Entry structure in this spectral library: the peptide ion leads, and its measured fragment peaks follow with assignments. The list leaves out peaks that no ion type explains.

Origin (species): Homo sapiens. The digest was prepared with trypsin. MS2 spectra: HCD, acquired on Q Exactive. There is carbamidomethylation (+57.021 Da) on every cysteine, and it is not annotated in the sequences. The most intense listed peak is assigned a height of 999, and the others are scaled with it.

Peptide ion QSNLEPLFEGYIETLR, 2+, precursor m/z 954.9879
136.075 <18> [Imm-Y]
175.119 <55> [y1]
183.149 <45> [internal PL-CO]
188.102 <13> [a2]
198.087 <46> [b2-H2O]
199.071 <37> [b2-NH3]
200.139 <33> [internal NL-CO]
202.082 <47> [internal SN]
211.144 <41> [internal PL]
215.138 <17> [internal TL]
216.097 <128> [b2]
228.133 <45> [internal NL]
243.133 <42> [internal LE]
288.202 <18> [y2]
312.128 <61> [b3-H2O]
313.113 <212> [b3-NH3]
315.166 <30> [internal SNL]
330.140 <122> [b3]
357.176 <33> [internal NLE]
358.213 <17> [internal PLF]
389.250 <45> [y3]
415.227 <34> [a4]
425.213 <70> [b4-H2O]
426.197 <135> [b4-NH3]
443.223 <88> [b4]
444.208 <34> [internal SNLE]
487.254 <22> [internal EPLF]
518.293 <45> [y4]
544.272 <25> [a5]
554.256 <134> [b5-H2O]
572.267 <71> [b5]
631.377 <37> [y5]
669.355 <47> [y11++]
851.460 <159> [y7]
945.980 <91> [parent-H2O++]
962.484 <12> [y8-H2O]
980.500 <119> [y8]
1127.571 <130> [y9]
1240.661 <42> [y10]
1319.700 <21> [y11-H2O]
1337.708 <999> [y11]
1448.746 <30> [y12-H2O]
1466.749 <148> [y12]
1579.838 <39> [y13]
1693.866 <20> [y14]
Reliability: 99%